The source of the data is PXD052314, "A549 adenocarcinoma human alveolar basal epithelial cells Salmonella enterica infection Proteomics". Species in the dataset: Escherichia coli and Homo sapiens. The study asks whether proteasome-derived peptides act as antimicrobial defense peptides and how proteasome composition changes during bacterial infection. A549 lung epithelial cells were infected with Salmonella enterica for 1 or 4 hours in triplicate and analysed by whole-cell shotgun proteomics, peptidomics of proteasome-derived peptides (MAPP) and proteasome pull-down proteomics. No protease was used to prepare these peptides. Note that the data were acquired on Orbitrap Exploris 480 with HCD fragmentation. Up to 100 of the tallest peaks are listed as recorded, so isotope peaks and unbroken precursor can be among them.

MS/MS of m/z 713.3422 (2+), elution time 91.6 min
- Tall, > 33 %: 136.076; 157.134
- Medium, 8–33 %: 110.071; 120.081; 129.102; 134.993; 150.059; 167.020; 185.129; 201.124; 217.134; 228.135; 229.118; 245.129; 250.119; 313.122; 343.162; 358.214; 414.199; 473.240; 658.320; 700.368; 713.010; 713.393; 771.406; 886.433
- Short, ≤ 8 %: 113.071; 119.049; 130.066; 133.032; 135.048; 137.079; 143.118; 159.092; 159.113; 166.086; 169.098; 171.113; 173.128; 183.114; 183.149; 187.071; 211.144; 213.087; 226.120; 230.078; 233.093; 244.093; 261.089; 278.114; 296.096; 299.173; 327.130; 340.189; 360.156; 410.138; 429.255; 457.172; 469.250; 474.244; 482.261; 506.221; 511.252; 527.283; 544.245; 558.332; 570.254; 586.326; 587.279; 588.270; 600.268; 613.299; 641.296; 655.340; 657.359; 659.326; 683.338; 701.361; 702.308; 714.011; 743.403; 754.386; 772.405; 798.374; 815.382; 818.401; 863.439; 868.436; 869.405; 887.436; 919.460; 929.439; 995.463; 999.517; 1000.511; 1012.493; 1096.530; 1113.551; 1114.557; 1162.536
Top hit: AINDPFIDLNYM (99%)
Formula: C65H96N14O20S; Calculated mass: 1424.6646 Da; Error: +3.7 ppm; Protein: Glyceraldehyde-3-phosphate dehydrogenase (GAPDH, P04406); Location: 32-43; Taxon: Homo sapiens; Order not fixed by the main ion series: A1-I2
Peak assignments: 120.081 imm. F, 136.076 imm. Y, 137.079 imm. Y+i, 150.059 y1, 157.134 a2, 185.129 b2, 201.124 int(ID-CO), 213.087 int(DP), 217.134 int(PF-CO), 228.135 int(IN), 229.118 int(ID), 230.078 int(ND), 245.129 int(PF), 250.119 int(NY-CO), 278.114 int(NY), 299.173 b3, 313.122 y2, 327.130 int(NDP), 343.162 int(IND), 358.214 int(PFI), 360.156 int(DPF), 410.138 y3-NH3, 414.199 b4, 473.240 int(DPFI), 474.244 int(DPFI)+i, 506.221 int(DLNY), 511.252 b5, 586.326 int(PFIDL), 641.296 b6-NH3, 658.320 b6, 659.326 b6+i, 700.368 int(PFIDLN), 771.406 b7, 772.405 b7+i, 869.405 b8-NH3, 886.433 b8, 887.436 b8+i, 995.463 y8-NH3, 999.517 b9, 1096.530 b10-NH3, 1113.551 b10, 1114.557 b10+i